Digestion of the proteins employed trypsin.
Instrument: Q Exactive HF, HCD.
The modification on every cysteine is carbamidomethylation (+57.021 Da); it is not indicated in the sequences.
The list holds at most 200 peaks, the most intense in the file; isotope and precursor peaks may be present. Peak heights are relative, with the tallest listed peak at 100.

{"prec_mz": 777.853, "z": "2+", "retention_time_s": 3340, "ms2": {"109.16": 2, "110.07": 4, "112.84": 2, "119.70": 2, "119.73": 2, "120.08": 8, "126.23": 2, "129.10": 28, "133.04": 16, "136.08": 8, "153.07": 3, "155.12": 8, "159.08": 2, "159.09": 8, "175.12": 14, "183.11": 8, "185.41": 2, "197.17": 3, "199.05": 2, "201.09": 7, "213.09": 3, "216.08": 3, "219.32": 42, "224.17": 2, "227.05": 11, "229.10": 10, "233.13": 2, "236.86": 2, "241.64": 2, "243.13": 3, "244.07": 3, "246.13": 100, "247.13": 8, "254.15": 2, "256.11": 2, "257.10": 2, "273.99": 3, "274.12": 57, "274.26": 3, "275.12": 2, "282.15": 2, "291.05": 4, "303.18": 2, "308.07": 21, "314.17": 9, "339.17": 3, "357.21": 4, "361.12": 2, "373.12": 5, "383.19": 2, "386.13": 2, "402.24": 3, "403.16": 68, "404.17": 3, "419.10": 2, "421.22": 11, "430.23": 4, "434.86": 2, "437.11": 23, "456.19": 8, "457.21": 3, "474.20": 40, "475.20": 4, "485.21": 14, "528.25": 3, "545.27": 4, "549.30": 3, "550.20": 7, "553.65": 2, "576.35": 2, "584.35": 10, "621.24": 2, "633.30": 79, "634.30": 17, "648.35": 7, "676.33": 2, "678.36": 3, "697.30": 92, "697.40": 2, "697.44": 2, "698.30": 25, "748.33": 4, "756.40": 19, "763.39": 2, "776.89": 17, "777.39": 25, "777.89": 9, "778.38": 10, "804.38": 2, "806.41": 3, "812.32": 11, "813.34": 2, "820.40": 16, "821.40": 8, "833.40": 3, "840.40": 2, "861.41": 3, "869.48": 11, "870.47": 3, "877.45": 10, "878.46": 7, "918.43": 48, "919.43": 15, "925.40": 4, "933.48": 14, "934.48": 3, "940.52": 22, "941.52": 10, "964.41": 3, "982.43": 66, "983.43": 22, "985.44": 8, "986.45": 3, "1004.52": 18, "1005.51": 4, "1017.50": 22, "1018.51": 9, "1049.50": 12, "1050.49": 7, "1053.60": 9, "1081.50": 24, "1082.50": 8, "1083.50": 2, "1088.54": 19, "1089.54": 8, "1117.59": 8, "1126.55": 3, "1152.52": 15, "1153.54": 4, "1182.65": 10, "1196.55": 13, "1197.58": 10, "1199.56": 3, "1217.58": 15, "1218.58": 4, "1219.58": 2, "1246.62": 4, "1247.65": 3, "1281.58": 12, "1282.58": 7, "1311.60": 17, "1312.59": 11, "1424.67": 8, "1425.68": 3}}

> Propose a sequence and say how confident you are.
* CLEAVGLDPDM(+15.99)YR	99%

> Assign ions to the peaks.
246.13 = a2; 697.30 = y5; 633.30 = y5-CH4SO; 403.16 = b3; 982.43 = y8; 274.12 = b2; 918.43 = y8-CH4SO; 474.20 = b4; 698.30 = y5 iso1; 1081.50 = y9; 1017.50 = y9-CH4SO; 983.43 = y8 iso1; 1088.54 = y10-CH4SO; 634.30 = y5-CH4SO iso1; 133.04 = a1; 919.43 = y8-CH4SO iso1; 1217.58 = y11-CH4SO; 485.21 = y3; 175.12 = y1; 1281.58 = y11; 421.22 = y3-CH4SO; 812.32 = y6; 314.17 = LEA internal; 1018.51 = y9-CH4SO iso1; 136.08 = Y immonium; 247.13 = a2 iso1; 456.19 = b4-H2O; 1082.50 = y9 iso1; 1089.54 = y10-CH4SO iso1; 201.09 = EA internal; 1282.58 = y11 iso1; 925.40 = y7; 748.33 = y6-CH4SO; 1218.58 = y11-CH4SO iso1; 475.20 = b4 iso1; 243.13 = LE internal; 213.09 = DP internal; 404.17 = b3 iso1; 964.41 = y8-H2O; 861.41 = y7-CH4SO; 1083.50 = y9 iso2; 275.12 = b2 iso1; 383.19 = GLDP internal; 1219.58 = y11-CH4SO iso2; 256.11 = b2-H2O
Probable second peptide in the scan: KLDFGDAQEFVQR [z=2] - 303.18 = y2; 357.21 = b3; 402.24 = y3; 676.33 = b6; 678.36 = y5; 806.41 = y6; 877.45 = y7; 1049.50 = y9; 1311.60 = y11